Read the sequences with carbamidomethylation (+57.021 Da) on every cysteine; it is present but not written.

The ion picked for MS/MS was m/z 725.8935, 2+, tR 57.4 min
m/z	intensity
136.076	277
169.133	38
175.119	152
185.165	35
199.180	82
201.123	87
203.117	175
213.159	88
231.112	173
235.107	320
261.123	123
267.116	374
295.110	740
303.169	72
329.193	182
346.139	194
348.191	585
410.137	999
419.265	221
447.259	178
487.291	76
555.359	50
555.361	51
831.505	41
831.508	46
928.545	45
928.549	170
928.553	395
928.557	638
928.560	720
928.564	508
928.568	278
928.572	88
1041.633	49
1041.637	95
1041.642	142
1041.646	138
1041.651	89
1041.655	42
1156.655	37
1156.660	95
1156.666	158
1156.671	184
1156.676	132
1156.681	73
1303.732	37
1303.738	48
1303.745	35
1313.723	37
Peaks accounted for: 410.14: b3, 295.11: b2, 928.56: y8, 267.12: a2, 136.08: Imm-Y, 346.14: b3-CH4SO, 1156.67: y10, 329.19: y3, 231.11: b2-CH4SO, 175.12: y1, 1041.65: y9, 261.12: int. PY, 487.29: int. LPYI, 555.36: y5, 1303.74: y11, 831.51: y7
Putative peptide: M[+15.9949]FDLPYILIGPR
Reliability: 99%
Mods: oxidation on M1
Precursor mass error: +2.4 ppm
Cleavages seen: 8 of 11
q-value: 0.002
Precursor neutral mass: 1449.772 Da
Order not fixed by the main ion series: Y6-I7, G10-P11

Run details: The digest was prepared with trypsin. Instrument = Q Exactive HF.